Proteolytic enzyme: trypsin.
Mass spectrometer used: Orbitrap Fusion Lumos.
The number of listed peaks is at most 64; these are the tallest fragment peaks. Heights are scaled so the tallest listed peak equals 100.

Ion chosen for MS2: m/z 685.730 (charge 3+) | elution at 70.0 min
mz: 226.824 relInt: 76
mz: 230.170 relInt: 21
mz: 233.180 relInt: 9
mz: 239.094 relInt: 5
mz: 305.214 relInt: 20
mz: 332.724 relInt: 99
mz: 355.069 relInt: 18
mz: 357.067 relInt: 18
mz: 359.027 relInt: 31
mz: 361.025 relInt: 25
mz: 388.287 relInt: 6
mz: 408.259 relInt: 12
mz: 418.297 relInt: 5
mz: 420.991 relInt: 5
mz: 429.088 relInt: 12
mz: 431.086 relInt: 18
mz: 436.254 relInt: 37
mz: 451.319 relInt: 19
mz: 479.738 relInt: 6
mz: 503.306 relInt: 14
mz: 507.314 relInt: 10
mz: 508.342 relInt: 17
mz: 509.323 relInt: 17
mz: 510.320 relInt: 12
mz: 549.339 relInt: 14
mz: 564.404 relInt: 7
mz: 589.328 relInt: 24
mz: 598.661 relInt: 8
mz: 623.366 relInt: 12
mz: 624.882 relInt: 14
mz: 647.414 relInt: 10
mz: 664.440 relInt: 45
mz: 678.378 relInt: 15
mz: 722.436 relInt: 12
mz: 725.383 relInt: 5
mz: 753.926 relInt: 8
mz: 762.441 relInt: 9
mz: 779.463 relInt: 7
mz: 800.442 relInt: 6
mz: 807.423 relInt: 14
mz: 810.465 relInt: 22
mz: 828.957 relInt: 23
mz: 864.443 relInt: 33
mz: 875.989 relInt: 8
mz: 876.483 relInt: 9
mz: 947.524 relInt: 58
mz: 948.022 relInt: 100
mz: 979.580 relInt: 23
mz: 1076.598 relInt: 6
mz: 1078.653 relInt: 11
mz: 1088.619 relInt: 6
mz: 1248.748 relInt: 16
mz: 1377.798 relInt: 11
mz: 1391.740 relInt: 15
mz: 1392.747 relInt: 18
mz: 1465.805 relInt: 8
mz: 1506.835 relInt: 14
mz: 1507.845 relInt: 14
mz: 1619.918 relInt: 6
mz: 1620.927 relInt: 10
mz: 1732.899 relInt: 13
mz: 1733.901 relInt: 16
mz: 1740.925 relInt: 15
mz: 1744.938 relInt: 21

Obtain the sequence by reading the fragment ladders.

From precursor m/z 685.730 and charge 3+, the neutral mass comes to 2054.168 Da.

From a start of water plus a proton (19.018), the y ions read from the C-terminal end:
y? 664.440: +645.422 = unidentified residues
y? 779.463: +115.023 = a gap consistent with D
y? 979.580: +200.117 = a gap consistent with L/I + S, or T + V
y? 1078.653: +99.073 = V
y? 1248.748: +170.095 = a gap consistent with A + V, or G + L/I
y? 1377.798: +129.050 = E
y? 1506.835: +129.037 = E
y? 1619.918: +113.083 = L/I
The whole peptide (MH+) lies 435.26 above the last y ion, matching M with the terminal +304.21

b-ion series, N-terminus onward, starting at 1.007 (a proton):
b1 436.254: +435.247 = M with the terminal +304.21
b2 549.339: +113.085 = L/I
b3 678.378: +129.039 = E
b4 807.423: +129.045 = E
b5 864.443: +57.020 = G
b7 1076.598: +212.155 = a gap consistent with L/I + V
b? 1391.740: +315.142 = unidentified residues
MH+ minus water minus the last b ion: 645.42 = unidentified residues

b 864.443 plus y 1078.653 differs from the neutral mass plus two protons by 113.09 = L/I

So far the sequence reads (tmtpro)-MLEEGLV<200.117><115.023><645.422>, with masses in place of the unread parts. Mass does not tell L from I, so L stands for either.

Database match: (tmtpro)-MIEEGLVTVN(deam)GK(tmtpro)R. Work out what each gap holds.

- TV: calculated 200.116, observed 200.117
- N(deam): calculated 115.027, observed 115.023
- GK(tmtpro)R: calculated 645.425, observed 645.422
Peptide mass: 2054.169 Da (calculated).

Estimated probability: 0.99
Identified fragments:
305.214	tag ion
332.724	y3^2
408.259	a1
436.254	b1
549.339	b2
624.882	y9^2
647.414	y3-17
664.440	y3
678.378	b3
753.926	y11^2
762.441	y4-17
779.463	y4
807.423	b4
810.465	y12^2
864.443	b5
979.580	y6
1076.598	b7
1078.653	y7
1248.748	y9
1377.798	y10
1391.740	b10
1392.747	b10 13C
1506.835	y11
1507.845	y11 13C
1619.918	y12
1620.927	y12 13C